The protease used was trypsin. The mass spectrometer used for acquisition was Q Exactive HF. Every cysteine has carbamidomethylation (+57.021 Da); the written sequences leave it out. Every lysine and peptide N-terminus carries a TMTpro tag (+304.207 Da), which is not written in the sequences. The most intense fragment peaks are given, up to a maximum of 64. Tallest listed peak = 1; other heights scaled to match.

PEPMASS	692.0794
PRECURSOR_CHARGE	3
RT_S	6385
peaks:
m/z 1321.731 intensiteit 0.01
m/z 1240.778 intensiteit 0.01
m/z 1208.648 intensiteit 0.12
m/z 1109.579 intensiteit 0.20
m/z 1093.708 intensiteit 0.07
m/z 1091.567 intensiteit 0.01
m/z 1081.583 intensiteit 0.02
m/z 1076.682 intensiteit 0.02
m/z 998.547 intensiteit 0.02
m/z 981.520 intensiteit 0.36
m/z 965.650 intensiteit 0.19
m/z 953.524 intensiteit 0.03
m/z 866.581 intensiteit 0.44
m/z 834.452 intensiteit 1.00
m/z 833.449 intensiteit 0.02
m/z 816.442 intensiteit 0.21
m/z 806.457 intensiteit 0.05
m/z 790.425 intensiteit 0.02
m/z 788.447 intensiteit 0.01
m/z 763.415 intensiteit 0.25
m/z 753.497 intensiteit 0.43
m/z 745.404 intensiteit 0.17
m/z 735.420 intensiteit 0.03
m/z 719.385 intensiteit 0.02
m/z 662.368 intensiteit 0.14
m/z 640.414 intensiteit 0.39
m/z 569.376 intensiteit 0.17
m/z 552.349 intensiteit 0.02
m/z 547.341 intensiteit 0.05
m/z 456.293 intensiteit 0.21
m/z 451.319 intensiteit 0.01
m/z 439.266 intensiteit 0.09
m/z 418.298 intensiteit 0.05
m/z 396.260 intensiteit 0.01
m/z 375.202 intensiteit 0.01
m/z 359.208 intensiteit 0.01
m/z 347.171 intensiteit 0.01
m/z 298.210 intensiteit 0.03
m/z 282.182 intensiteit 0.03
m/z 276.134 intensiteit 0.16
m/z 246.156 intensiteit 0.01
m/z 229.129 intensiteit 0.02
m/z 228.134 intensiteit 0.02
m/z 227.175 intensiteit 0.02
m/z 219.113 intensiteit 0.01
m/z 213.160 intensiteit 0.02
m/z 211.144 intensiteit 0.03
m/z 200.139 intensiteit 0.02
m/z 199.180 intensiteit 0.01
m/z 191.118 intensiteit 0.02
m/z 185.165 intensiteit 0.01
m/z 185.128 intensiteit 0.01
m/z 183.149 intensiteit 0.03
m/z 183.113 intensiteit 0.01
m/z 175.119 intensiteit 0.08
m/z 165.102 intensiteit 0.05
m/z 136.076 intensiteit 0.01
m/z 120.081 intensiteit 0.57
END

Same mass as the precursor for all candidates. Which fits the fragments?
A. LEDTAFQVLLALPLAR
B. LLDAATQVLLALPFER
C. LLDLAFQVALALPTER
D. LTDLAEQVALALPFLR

A, i.e. LEDTAFQVLLALPLAR.

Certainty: 99%
Peak assignments:
mz,ion
175.119,y1
246.156,y2
456.293,y4
569.376,y5
640.414,y6
753.497,y7
866.581,y8
965.650,y9
1093.708,y10
1240.778,y11
418.298,b1
547.341,b2
662.368,b3
763.415,b4
834.452,b5
981.520,b6
1109.579,b7
1208.648,b8
1321.731,b9
229.129,y2-NH3
439.266,y4-NH3
552.349,y5-NH3
1076.682,y10-NH3
745.404,b4-H2O
816.442,b5-H2O
1091.567,b7-H2O
735.420,a4
806.457,a5
953.524,a6
1081.583,a7
183.149,LP-CO internal
185.128,LA internal
185.165,VL-CO internal
191.118,AF-CO internal
199.180,LL-CO internal
200.139,QV-CO internal
211.144,LP internal
213.160,VL internal
219.113,AF internal
227.175,LL internal
228.134,QV internal
276.134,FQ internal
282.182,ALP internal
298.210,LLA internal
347.171,AFQ internal
375.202,FQV internal
120.081,immonium F